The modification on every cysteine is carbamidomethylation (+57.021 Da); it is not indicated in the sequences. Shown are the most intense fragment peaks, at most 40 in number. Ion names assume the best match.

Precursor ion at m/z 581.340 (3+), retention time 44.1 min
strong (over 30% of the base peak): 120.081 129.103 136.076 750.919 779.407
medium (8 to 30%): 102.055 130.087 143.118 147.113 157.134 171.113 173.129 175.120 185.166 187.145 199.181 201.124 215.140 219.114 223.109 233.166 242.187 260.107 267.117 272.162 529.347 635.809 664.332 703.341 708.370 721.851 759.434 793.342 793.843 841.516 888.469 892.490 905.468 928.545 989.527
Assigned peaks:
129.103,y1-H2O
750.919,y13++
147.113,y1
242.187,b2
989.527,y8
102.055,E immonium
130.087,y1-NH3
759.434,y6
888.469,y7
Ranked matches:
* LKVEGLLTELNQEKK (confidence 90%)
Modified residues: none
Formula: C77H136N20O25
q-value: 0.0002
Stretches of unproven order: L1-K2, V3-L7, L10-K14
Likely interfering peptide: TGLIADAALYR [z=2] - y1 175.120, b3 272.162, y6 708.370, y7 779.407, y8 892.490

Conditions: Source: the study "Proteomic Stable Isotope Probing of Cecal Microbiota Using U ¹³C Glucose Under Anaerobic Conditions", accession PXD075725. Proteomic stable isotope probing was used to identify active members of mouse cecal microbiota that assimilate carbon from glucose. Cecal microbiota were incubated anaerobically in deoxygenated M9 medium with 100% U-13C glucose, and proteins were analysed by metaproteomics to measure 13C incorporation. Proteins were subjected to digestion with trypsin. The fragmentation method was HCD, and the measurements were made on Orbitrap Fusion Lumos.